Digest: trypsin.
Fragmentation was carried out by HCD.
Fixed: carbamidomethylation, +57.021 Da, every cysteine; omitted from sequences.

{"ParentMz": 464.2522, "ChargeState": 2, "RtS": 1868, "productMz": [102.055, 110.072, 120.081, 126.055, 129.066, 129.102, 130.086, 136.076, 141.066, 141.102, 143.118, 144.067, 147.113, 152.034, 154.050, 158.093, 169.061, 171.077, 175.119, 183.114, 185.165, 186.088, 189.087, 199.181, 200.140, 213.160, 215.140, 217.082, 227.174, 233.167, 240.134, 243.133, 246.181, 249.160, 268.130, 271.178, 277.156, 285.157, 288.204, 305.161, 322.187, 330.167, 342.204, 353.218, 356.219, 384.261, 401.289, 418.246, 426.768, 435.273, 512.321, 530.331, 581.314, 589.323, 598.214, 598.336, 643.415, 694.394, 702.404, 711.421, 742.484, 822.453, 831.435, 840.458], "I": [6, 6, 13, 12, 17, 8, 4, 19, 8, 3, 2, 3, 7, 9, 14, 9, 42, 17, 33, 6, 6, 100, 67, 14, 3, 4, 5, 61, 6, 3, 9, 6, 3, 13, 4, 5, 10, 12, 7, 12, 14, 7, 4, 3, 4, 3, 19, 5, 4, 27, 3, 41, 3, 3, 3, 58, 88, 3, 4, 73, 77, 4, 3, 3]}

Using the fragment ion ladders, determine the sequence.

Neutral precursor mass: 926.490 Da, from m/z 464.2522 at charge 2+.

In the y series, reading runs from the C-terminus and begins at water plus a proton (19.018):
y1 175.119: +156.101 = R
y2 322.187: +147.068 = F
y3 435.273: +113.086 = L/I
y4 598.336: +163.063 = Y
y5 711.421: +113.085 = L/I
y6 840.458: +129.037 = E
Subtract the last y ion from the whole peptide (MH+): 87.04 = S

Here is the b series, read from the N-terminus and starting from a proton (1.007):
b2 217.082: +216.075 = a gap consistent with D + T, or E + S
b3 330.167: +113.085 = L/I

Record: peptide SELYLFR, matched; mass 926.486 Da, calculated. The ladders do not distinguish L from I.

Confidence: very strong, 99%
Annotation: 102.055: imm. E; 120.081: imm. F; 136.076: imm. Y; 158.093: y(1)-NH3; 175.119: y(1); 189.087: a(2); 217.082: b(2); 305.161: y(2)-NH3; 322.187: y(2); 330.167: b(3); 418.246: y(3)-NH3; 435.273: y(3); 581.314: y(4)-NH3; 598.336: y(4); 694.394: y(5)-NH3; 711.421: y(5); 822.453: y(6)-H2O; 840.458: y(6)
Apparently also in the isolation window: GQVLELLR (2+, m/z 464.29): 186.088: b(2); 285.157: b(3); 288.204: y(2); 401.289: y(3); 530.331: y(4); 643.415: y(5); 742.484: y(6)